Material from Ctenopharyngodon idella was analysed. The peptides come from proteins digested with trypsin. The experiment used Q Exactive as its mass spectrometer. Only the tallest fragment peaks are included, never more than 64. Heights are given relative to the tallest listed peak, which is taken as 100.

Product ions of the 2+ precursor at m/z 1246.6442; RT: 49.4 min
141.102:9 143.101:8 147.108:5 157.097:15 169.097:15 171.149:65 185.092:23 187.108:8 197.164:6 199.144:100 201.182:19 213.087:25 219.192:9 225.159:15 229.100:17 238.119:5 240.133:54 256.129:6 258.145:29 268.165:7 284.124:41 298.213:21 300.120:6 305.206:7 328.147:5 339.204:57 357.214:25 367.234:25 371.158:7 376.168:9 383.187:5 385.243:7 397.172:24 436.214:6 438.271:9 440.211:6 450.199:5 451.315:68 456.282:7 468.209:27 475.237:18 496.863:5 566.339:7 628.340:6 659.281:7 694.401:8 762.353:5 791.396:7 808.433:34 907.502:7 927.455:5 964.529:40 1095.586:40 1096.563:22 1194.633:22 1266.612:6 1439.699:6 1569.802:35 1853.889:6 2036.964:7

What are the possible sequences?
VVVSAPSPDAPMFVMGVNQDK[iTRAQ8plex] - almost certain, 99%

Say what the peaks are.
199.144 b(2), 451.315 y(1), 171.149 a(2), 240.133 int VSA-18, 284.124 int PDA, 964.529 y(6), 1095.586 y(7), 1569.802 y(11), 808.433 y(4), 258.145 int VSA, 468.209 int PSPDA, 357.214 int VVSA, 367.234 b(4)-18, 213.087 int PD, 397.172 int PSPD, 185.092 int PS, 1194.633 y(8), 298.213 b(3), 475.237 int PMFV, 229.100 int PM, 169.097 int AP, 157.097 int GV, 438.271 b(5)-18, 376.168 int PMF, 141.102 int AP-28, 694.401 y(3), 187.108 int VS, 659.281 int PDAPMF, 2036.964 y(16), 566.339 y(2), 385.243 b(4), 456.282 b(5), 907.502 y(5), 256.129 int SAP, 300.120 int SPD, 238.119 int SAP-18

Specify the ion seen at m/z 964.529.
m/z 964.529 is identified as y(6), representing the last 6 residues (GVNQDK), charge 1+.

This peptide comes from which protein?
glyceraldehyde-3-phosphate dehydrogenase (phosphorylating) (GAPDH, F8QMS9), residues 86 to 106.

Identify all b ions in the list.
b2, b3, b4 and b5.

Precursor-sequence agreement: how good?
Error in ppm: -0.8 (calculated m/z 1246.6452).